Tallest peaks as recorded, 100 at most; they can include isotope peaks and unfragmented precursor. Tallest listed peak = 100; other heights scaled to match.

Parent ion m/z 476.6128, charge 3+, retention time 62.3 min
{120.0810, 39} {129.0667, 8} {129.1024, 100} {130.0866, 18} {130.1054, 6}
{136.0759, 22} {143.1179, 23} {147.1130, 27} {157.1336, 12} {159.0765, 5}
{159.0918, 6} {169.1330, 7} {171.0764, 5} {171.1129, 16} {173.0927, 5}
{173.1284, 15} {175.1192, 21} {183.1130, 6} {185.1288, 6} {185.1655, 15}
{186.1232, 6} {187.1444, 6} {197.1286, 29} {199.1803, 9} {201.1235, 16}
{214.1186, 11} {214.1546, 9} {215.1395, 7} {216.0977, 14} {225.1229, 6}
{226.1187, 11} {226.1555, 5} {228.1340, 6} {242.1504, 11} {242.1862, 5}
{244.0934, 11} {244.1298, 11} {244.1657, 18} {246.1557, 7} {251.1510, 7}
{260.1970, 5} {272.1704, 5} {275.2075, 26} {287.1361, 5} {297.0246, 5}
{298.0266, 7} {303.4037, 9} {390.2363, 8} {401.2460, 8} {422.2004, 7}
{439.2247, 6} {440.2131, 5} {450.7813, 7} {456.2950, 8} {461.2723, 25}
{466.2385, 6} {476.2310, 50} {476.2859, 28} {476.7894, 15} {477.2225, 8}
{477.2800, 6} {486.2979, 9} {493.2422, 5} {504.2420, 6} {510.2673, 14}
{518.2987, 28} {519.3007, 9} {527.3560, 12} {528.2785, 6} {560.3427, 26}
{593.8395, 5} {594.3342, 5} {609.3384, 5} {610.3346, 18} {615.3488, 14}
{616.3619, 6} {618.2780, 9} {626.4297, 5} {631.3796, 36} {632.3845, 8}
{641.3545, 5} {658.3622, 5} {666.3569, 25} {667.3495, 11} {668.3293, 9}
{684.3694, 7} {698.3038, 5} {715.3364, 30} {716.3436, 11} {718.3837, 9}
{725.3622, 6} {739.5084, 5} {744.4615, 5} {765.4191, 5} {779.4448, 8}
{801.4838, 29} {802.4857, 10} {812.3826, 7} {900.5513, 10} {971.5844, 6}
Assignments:
- 147.1130: y1+
- 275.2075: y2+
- 390.2363: y3+
- 461.2723: y4+
- 560.3427: y5+
- 631.3796: y6+
- 744.4615: y7+
- 801.4838: y8+
- 401.2460: y8++
- 900.5513: y9+
- 450.7813: y9++
- 971.5844: y10+
- 486.2979: y10++
- 593.8395: y12++
- 242.1504: b2+
- 528.2785: b5+
- 684.3694: b7+
- 129.1024: y1-H2O+
- 130.0866: y1-NH3+
- 225.1229: b2-NH3+
- 440.2131: b4-NH3+
- 510.2673: b5-H2O+
- 609.3384: b6-H2O+
- 666.3569: b7-H2O+
- 779.4448: b8-H2O+
- 214.1546: a2+
- 228.1340: internal-AVG
- 287.1361: internal-NTA
- 130.1054: y1-H2O+ iso1
- 632.3845: y6+ iso1
- 802.4857: y8+ iso1
Assignment: QLNTAVGLAVADKK (very strong)
Precursor error: +1.5 ppm
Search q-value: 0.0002
Protein match: Multifunctional protein ADE2 (AIRC, A0A2B4RQJ5)
Species: Stylophora pistillata
Observed mass: 1426.817 Da

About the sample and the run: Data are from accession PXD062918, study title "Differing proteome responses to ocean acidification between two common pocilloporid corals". Material from Stylophora pistillata was analysed. Conditions of this sample: material: whole body tissue; treatment: seawater pCO2 ~480 ppm (control); time: 62 days; medium: seawater at 28 C; method: Q Exactive HF, label-free. Digestion of the proteins employed trypsin. The method of fragmentation was HCD.